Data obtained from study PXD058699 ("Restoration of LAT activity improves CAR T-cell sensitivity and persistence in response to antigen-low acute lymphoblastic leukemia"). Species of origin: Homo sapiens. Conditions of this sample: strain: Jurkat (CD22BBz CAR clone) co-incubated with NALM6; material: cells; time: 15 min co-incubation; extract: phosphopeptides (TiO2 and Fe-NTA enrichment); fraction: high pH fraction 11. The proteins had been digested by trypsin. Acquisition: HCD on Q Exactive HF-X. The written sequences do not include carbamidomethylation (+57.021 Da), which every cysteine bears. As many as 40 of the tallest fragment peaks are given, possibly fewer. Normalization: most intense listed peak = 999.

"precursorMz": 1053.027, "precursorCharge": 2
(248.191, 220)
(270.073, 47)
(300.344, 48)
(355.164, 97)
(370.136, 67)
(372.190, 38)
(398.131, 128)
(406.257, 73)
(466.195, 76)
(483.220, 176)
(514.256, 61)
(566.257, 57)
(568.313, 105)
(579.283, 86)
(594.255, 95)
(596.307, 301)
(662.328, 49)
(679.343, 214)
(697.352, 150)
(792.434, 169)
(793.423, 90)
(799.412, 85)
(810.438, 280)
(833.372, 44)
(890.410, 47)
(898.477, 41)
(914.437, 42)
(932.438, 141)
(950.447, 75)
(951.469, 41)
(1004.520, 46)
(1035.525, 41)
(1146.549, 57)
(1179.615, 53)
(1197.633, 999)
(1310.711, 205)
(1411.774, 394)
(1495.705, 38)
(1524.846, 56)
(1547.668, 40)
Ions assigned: 248.191 (y2) | 799.412 (y7) | 898.477 (y8) | 1197.633 (y11) | 1310.711 (y12) | 1411.774 (y13) | 1524.846 (y14) | 1179.615 (y11-H2O) | 355.164 (b4-H3PO4) | 483.220 (b5-H3PO4) | 596.307 (b6-H3PO4) | 697.352 (b7-H3PO4) | 810.438 (b8-H3PO4) | 890.410 (b8-H2O)
Top candidate: LS[Phospho]GDQITLPTTVDYSSVPK[Label:2H(4)] 0.90
Chemical formula: C89H142[2H]4N21O35P | Matched intensity: 61% | Protein: Receptor-binding cancer antigen expressed on SiSo cells (EBAG9, O00559) | Protein's organism: Homo sapiens | Measured neutral mass: 2104.039 Da | Order taken from the database: L1-Q5, P9-T11, D13-V17, P18-K19